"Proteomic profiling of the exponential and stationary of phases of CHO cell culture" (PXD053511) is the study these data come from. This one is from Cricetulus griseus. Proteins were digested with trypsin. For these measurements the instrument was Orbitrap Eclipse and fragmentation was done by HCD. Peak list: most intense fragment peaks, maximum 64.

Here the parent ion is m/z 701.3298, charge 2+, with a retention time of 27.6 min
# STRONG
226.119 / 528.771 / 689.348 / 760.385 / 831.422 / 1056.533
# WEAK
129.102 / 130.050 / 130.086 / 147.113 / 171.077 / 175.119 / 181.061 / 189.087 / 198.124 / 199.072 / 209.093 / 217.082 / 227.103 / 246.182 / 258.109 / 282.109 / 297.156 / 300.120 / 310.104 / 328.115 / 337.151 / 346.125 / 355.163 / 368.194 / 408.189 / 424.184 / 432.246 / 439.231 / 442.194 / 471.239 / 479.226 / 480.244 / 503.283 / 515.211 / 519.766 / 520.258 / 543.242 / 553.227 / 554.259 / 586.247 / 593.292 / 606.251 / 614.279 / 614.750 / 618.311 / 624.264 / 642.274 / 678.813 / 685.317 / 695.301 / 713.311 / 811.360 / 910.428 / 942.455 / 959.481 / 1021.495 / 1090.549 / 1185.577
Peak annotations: y1 147.113; y2 246.182; y4 432.246; y5 503.283; y6 618.311; y7 689.348; y8 760.385; y9 831.422; y10 959.481; y10++ 480.244; y11 1056.533; y11++ 528.771; y12 1185.577; y12++ 593.292; b2 217.082; b3 346.125; b6 642.274; b7 713.311; y1-H2O 129.102; y1-NH3 130.086; y10-NH3 942.455; y10-H2O++ 471.239; y11-H2O++ 519.766; y11-NH3++ 520.258; b2-H2O 199.072; b3-H2O 328.115; b5-H2O 553.227; b6-H2O 624.264; b7-H2O 695.301; a2 189.087; a6 614.279; a7 685.317; int(PQ-CO) 198.124; int(EP-H2O) 209.093; int(PQ) 226.119; int(EP) 227.103; int(AAD) 258.109; int(PQA) 297.156; int(EPQ-H2O) 337.151; int(EPQ) 355.163; int(PQAA) 368.194; int(PQAAA) 439.231; int(SEPQ) 442.194; int(PQAAAD) 554.259
What it could be:
1. ESEPQAAADAGEVK, near certain, 99%
PTMs: none
Monoisotopic mass: 1400.6420 Da
Error: +2.2 ppm
Intensity explained: 90%
Cleavages seen: 11 of 13